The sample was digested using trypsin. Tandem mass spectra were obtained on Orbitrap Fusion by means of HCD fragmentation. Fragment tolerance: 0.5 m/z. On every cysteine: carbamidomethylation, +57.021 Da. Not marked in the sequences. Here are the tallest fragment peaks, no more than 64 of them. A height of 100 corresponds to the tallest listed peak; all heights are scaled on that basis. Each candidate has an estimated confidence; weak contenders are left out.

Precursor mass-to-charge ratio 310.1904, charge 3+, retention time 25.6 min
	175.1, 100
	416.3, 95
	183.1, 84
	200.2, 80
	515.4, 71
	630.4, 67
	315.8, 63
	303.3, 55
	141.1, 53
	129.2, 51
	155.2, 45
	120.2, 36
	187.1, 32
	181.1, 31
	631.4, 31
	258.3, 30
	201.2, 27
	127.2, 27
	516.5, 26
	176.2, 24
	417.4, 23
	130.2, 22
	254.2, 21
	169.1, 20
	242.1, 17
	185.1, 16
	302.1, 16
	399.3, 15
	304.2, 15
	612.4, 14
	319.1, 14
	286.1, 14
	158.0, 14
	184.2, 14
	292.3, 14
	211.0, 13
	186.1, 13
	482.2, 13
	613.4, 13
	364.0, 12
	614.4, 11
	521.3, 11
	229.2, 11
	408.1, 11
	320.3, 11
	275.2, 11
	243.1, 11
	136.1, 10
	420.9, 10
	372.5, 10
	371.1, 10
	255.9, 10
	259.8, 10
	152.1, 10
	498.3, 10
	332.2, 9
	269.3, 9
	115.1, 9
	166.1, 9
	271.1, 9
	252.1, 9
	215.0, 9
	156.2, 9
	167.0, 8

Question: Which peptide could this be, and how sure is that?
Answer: ANIDVLKR
Confidence: 99%

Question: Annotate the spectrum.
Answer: y_1 175.1, y_4 2+ 258.3, y_2-NH3 286.1, y_2 303.3, y_5 2+ 315.8, y_6 2+ 372.5, y_3 416.3, y_3 isotope 417.4, y_4 515.4, y_4 isotope 516.5, y_5 630.4, y_5 isotope 631.4

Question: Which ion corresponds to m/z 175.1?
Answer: Identity of m/z 175.1: y_1 - the last residue (R), charge 1+.

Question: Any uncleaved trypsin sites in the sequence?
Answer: Yes; the enzyme missed 1, after K7.